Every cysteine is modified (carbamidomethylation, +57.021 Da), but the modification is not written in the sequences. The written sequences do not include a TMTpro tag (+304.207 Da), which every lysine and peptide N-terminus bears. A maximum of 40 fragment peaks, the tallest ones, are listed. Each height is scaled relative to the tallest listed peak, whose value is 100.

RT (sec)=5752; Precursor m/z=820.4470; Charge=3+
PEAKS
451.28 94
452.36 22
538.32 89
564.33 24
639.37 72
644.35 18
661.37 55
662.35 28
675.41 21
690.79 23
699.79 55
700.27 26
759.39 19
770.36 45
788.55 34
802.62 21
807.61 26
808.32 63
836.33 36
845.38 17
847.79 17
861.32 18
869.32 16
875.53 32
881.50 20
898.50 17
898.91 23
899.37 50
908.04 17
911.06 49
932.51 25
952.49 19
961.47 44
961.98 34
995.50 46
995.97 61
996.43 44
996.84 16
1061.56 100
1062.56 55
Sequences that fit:
1. LASVLGSEPSLDSEMTSK - secure
Modified residues: only the fixed ones
Chemical formula: C93[13C]14H181N21[15N]4O37S
Theoretical neutral mass: 2458.3122 Da
Precursor mass error: +2.8 ppm
Matched intensity: 67%
Bond coverage: 10 of 17
Species: Macaca mulatta
Order taken from the database: L1-V4, P9-S13
Annotated peaks: 451.28 [y1], 538.32 [y2], 639.37 [y3], 770.36 [y4], 899.37 [y5], 699.79 [y10^2+], 808.32 [y12^2+], 836.33 [y13^2+], 675.41 [b4], 788.55 [b5], 932.51 [b7], 1061.56 [b8], 911.06 [b15^2+], 961.47 [b16^2+], 881.50 [y5-H2O], 690.79 [y10-H2O^2+], 952.49 [b16-H2O^2+], 995.97 [b17-H2O^2+], 845.38 [b14^2+ or b6], 452.36 [y1 isotope], 1062.56 [b8 isotope]

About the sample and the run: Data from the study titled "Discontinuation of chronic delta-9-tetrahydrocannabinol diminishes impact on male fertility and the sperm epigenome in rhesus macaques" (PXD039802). Source organism: Macaca mulatta. Proteolytic enzyme: trypsin. Mass spectrometer: Orbitrap Fusion. Low-resolution MS/MS; allow 0.5 m/z on fragment masses.